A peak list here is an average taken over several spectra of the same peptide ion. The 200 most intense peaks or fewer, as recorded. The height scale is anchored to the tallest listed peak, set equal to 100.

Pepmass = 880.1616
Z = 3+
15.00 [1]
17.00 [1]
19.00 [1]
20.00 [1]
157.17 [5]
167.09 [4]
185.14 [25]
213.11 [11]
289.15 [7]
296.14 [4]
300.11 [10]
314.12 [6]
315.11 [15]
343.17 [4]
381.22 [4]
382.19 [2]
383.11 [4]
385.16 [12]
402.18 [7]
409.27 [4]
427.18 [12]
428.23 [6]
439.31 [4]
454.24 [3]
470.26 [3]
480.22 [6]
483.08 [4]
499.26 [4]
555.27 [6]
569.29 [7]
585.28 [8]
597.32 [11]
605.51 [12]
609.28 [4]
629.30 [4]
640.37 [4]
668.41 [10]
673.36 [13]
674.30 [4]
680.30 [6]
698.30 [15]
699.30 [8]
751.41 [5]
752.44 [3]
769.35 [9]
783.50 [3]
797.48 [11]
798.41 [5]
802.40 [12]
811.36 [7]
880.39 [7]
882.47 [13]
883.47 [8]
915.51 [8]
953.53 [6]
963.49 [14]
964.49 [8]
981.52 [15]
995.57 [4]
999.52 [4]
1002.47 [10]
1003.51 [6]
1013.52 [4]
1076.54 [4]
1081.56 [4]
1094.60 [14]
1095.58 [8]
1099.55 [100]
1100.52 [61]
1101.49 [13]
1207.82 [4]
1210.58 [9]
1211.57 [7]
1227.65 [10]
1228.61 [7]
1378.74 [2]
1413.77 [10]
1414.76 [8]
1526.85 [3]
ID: IVTGLLAETTILWQPSLEAEALAAK
ID confidence: 95%
Chemical formula: C121H200N28O37; Explained intensity: 66%; Protein's organism: Zea mays; Residues the ladder does not order: I1-V2, G4-L6, A19-A21, A23-K25
Assignments: 1099.55 -> y11; 1100.52 -> y11 iso1; 185.14 -> a2; 698.30 -> y13-H2O++; 981.52 -> b10-H2O; 1094.60 -> b11-H2O; 673.36 -> y7; 605.51 -> y12-H2O++; 802.40 -> y8; 385.16 -> y4-NH3; 797.48 -> b8; 213.11 -> b2; 597.32 -> b6; 1002.47 -> y10; 1227.65 -> y12; 668.41 -> b7; 1413.77 -> y13; 1210.58 -> y12-NH3; 915.51 -> y9; 1095.58 -> b11-H2O iso1; 585.28 -> y6-NH3; 1414.76 -> y13 iso1; 402.18 -> y4; 289.15 -> y3; 1228.61 -> y12 iso1; 1211.57 -> y12-NH3 iso1; 314.12 -> b3; 1003.51 -> y10 iso1; 798.41 -> b8 iso1; 343.17 -> a4; 296.14 -> b3-H2O; 1081.56 -> y11-H2O; 674.30 -> y7 iso1; 999.52 -> b10; 640.37 -> a7; 1526.85 -> y14

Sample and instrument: Organism(s): Zea mays. Fragment ions were generated by HCD. MS2 resolution: low (0.5 m/z tolerance).